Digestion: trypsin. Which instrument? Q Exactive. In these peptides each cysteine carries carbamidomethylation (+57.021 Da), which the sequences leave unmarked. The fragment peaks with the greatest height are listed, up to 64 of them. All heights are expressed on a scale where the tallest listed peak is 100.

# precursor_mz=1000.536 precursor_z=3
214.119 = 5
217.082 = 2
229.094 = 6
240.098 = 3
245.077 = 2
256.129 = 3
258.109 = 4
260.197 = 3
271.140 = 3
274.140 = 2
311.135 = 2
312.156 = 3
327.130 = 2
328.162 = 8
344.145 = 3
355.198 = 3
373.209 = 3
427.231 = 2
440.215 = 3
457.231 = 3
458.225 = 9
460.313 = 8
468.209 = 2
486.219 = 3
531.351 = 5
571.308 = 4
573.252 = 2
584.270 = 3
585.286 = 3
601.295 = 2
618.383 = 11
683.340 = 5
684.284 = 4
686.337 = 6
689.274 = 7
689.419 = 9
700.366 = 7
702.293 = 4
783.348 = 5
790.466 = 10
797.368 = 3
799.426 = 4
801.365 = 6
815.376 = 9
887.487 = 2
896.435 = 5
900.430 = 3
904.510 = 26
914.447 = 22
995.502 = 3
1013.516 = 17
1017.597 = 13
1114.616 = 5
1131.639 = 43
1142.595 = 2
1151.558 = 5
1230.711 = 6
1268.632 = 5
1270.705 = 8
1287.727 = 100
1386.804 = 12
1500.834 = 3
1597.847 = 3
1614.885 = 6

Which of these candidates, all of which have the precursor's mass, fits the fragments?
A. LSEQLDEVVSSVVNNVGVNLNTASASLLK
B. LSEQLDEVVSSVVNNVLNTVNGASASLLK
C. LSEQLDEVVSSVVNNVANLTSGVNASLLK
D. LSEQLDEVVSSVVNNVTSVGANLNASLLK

Candidate A: LSEQLDEVVSSVVNNVGVNLNTASASLLK.

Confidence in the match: confident, 99%
Annotation: {"260.197": "y2", "460.313": "y4", "531.351": "y5", "618.383": "y6", "689.419": "y7", "790.466": "y8", "904.510": "y9", "1017.597": "y10", "1131.639": "y11", "1230.711": "y12", "1287.727": "y13", "1386.804": "y14", "1500.834": "y15", "1614.885": "y16", "458.225": "b4", "571.308": "b5", "686.337": "b6", "815.376": "b7", "914.447": "b8", "1013.516": "b9", "887.487": "y9-NH3", "1114.616": "y11-NH3", "1270.705": "y13-NH3", "1597.847": "y16-NH3", "799.426": "y16-NH3²⁺", "312.156": "b3-H2O", "440.215": "b4-H2O", "797.368": "b7-H2O", "896.435": "b8-H2O", "995.502": "b9-H2O", "1268.632": "b12-H2O", "214.119": "VN internal", "217.082": "SE internal", "229.094": "NN internal", "240.098": "EQ-H2O internal", "245.077": "DE internal", "256.129": "VSS-H2O internal", "258.109": "EQ internal", "271.140": "NVG internal", "274.140": "VSS internal", "328.162": "VNN internal", "344.145": "DEV internal", "373.209": "VVSS internal", "427.231": "VVNN internal", "457.231": "LDEV internal", "486.219": "EQLD internal"}